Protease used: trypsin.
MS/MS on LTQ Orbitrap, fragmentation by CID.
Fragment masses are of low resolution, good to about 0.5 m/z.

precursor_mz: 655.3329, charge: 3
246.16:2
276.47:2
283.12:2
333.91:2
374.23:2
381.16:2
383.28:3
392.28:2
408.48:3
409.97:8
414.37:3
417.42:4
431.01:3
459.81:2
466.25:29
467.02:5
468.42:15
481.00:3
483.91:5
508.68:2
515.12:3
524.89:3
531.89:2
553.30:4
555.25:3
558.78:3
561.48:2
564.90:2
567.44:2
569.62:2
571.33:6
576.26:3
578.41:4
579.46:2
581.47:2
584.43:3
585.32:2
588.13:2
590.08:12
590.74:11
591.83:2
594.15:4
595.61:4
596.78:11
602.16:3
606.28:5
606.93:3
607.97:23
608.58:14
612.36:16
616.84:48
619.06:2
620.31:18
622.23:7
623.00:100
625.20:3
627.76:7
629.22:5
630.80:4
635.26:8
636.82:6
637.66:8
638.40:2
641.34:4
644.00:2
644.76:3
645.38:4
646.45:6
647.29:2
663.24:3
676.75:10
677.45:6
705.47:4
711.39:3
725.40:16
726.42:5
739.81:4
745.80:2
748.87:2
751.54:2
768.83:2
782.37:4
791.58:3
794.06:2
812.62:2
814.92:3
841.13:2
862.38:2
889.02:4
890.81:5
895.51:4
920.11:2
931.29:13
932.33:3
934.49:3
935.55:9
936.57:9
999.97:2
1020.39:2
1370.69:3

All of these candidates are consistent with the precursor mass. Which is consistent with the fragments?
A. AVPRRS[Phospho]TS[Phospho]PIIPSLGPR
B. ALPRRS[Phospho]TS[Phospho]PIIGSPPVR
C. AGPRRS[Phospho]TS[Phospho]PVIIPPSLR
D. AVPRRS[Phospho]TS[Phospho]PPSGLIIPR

Candidate B.

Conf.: 90%
Also possible: ALPRRS[Phospho]T[Phospho]SPIIGSPPVR (confidence 5%)
Annotation for the first candidate: [(466.25, "b8-98^2"), (468.42, "y4 or y9^2"), (553.30, "y11-98^2"), (571.33, "b10-98^2"), (612.36, "y6"), (620.31, "b10^2"), (623.00, "prec-98^3"), (627.76, "b11-98^2"), (636.82, "y12-98^2"), (676.75, "b11^2 or y12-18^2"), (705.47, "b12^2"), (725.40, "y7"), (726.42, "y7+i"), (895.51, "b16^2"), (935.55, "y9"), (1370.69, "y12")]